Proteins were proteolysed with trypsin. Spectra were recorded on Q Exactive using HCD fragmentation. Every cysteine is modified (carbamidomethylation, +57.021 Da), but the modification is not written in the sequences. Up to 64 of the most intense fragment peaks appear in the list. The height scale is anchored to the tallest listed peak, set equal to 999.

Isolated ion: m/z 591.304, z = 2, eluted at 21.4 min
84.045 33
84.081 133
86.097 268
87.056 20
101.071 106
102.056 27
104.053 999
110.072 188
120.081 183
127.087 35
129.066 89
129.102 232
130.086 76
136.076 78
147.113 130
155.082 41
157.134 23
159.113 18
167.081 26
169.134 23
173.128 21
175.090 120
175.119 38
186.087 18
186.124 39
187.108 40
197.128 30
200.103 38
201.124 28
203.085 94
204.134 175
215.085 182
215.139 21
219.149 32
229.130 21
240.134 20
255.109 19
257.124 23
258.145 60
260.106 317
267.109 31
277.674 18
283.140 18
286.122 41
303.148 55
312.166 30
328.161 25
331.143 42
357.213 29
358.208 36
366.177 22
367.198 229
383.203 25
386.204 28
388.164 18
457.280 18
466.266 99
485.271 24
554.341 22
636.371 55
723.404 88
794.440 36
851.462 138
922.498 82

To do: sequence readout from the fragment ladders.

The precursor at m/z 591.304, charge 2+, has a neutral mass of 1180.593 Da.

y ladder, read from the C-terminal end, beginning with water plus a proton (19.018):
y1 147.113: +128.095 = K
y2 204.134: +57.021 = G
y3 367.198: +163.064 = Y
y4 466.266: +99.068 = V
y6 636.371: +170.105 = possibly A + V, or G + L/I (order not shown)
y7 723.404: +87.033 = S
y8 794.440: +71.036 = A
y9 851.462: +57.022 = G
y10 922.498: +71.036 = A
Taking the last y ion from MH+ leaves 259.10 = possibly C(+57.02) + V, or M + Q (order not shown)

The b-ion series, read from the N-terminus, with a start of 1.007 (one proton):
b 129.066: +128.059 = possibly Q, or A + G (order not shown)
b 260.106: +131.040 = M
b 331.143: +71.037 = A
b 388.164: +57.021 = G

Together the steps give {128.059}MAGAS{170.105}VYGK, with each open stretch written as its mass.

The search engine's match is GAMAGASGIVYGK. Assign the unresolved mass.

Gap 128.059 -> GA (128.059)
Gap 170.105 -> GI (170.106)
The peptide's calculated mass is 1180.591 Da.

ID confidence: confident
Peak labels:
m/z 84.081: imm. K-NH3
m/z 86.097: imm. L/I
m/z 101.071: a2
m/z 104.053: imm. M
m/z 129.066: b2
m/z 129.102: y1-H2O
m/z 130.086: y1-NH3
m/z 136.076: imm. Y
m/z 147.113: y1
m/z 175.090: internal AM-CO
m/z 186.124: y2-H2O
m/z 187.108: y2-NH3
m/z 200.103: internal AGA
m/z 203.085: internal AM
m/z 204.134: y2
m/z 240.134: internal SGI-H2O
m/z 258.145: internal SGI
m/z 260.106: b3
m/z 303.148: a4
m/z 331.143: b4
m/z 357.213: internal SGIV
m/z 367.198: y3
m/z 388.164: b5
m/z 466.266: y4
m/z 636.371: y6
m/z 723.404: y7
m/z 794.440: y8
m/z 851.462: y9
m/z 922.498: y10